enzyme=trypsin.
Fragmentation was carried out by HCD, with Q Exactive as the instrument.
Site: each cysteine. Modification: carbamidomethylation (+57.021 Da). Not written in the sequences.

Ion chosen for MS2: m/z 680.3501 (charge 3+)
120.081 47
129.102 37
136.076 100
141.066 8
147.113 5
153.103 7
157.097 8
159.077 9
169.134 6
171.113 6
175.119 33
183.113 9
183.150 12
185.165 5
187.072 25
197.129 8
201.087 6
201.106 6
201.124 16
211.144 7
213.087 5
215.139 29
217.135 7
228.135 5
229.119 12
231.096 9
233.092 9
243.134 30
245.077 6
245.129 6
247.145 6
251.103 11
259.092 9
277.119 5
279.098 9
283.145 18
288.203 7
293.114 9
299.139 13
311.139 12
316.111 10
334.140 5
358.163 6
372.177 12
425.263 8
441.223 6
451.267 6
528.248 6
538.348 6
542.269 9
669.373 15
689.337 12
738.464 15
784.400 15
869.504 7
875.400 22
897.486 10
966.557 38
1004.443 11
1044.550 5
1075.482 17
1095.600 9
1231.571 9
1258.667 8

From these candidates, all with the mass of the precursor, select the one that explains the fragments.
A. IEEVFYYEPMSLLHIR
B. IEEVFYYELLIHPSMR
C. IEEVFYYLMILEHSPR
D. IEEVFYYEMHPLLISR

Option A. b and y ions matched to peaks: 11 for A, 6 for B, 5 for C and 6 for D.

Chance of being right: 99%
Marked peaks: 120.081: immonium F, 136.076: immonium Y, 175.119: y1, 183.113: int SL-H2O, 201.124: int SL, 215.139: a2, 229.119: int EV, 231.096: int EE-CO, 243.134: b2, 247.145: int VF, 259.092: int EE, 283.145: int FY-CO, 288.203: y2, 293.114: int YE, 311.139: int FY, 358.163: int EEV, 372.177: b3, 425.263: y3, 451.267: int SLLH, 538.348: y4, 738.464: y6, 869.504: y7, 966.557: y8, 1095.600: y9, 1258.667: y10
Looks chimeric with: YDTELKPIMGEVIGVAEGEFTHER (4+, m/z 680.84): 279.098: b2, 441.223: y3, 542.269: y4, 689.337: y5, 875.400: y7, 1004.443: y8, 1075.482: y9, 1231.571: y11